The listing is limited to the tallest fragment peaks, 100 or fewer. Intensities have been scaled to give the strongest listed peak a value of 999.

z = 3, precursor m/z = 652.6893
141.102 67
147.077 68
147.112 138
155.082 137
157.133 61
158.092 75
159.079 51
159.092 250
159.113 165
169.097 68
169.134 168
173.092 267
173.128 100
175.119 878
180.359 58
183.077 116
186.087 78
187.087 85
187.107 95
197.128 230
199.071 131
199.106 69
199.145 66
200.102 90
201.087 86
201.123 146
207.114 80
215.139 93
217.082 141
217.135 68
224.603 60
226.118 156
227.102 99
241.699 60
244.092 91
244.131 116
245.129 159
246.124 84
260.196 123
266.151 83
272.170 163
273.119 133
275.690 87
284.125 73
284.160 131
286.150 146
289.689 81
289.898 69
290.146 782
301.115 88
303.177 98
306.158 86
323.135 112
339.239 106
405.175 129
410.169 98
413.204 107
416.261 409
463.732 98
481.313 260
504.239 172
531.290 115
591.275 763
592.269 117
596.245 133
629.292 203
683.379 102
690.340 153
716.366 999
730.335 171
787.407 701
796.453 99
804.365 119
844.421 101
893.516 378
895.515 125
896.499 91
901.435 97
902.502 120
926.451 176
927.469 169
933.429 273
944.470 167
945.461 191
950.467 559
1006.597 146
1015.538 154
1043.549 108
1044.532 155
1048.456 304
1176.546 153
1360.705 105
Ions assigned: 175.119 -> y1; 303.177 -> y2; 416.261 -> y3; 531.290 -> y4; 266.151 -> y4(2+); 716.366 -> y6; 787.407 -> y7; 950.467 -> y8; 481.313 -> b5; 289.689 -> b6(2+); 893.516 -> b9; 1006.597 -> b10; 158.092 -> y1-NH3; 286.150 -> y2-NH3; 933.429 -> y8-NH3; 1360.705 -> y12-H2O; 284.160 -> int(PVS); 301.115 -> int(GQD); 339.239 -> int(KPI); 413.204 -> int(PVSE)
Best hit: AAKPIPVSELYAGQDIQR [99%]
PTMs: none
Molecular formula: C87H142N24O27
Mass error: -0.8 ppm
Source protein: BRO domain-containing protein 1 (MMYC01_205249, A0A175W0A9)
Organism: Madurella mycetomatis
Precursor neutral mass: 1955.046 Da
Termini: one end was not made by the enzyme

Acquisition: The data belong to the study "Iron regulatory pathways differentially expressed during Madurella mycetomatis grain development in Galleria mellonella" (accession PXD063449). The sample originates from Madurella mycetomatis. Digest: trypsin. For these measurements the instrument was Q Exactive and fragmentation was done by HCD.